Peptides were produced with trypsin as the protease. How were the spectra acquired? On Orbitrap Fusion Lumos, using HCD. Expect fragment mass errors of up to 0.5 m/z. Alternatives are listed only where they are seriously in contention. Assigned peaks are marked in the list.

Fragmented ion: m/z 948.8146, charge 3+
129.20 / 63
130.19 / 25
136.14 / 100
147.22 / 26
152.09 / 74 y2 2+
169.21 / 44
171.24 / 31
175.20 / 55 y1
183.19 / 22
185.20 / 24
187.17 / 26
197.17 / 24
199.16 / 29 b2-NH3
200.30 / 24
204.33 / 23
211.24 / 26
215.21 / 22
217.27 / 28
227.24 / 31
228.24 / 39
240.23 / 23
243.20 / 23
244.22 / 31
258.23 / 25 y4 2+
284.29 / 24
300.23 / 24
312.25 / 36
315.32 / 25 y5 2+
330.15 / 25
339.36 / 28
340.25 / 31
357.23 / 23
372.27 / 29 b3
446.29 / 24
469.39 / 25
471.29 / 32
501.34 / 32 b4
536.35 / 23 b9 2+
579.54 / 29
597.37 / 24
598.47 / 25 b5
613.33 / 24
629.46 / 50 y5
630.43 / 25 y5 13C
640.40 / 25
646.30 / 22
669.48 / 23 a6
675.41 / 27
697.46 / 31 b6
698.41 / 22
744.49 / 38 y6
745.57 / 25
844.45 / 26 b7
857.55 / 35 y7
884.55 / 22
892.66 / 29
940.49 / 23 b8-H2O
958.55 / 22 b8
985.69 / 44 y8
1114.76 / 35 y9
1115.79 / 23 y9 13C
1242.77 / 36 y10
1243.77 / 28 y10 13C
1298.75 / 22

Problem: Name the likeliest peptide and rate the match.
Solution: {"TNREPVM(ox)NLSESEVQEQLDNLVKR": 0.99}

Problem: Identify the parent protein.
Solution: UPF0502 protein YceH (yceH, Q8X8M9), residues 42 to 65.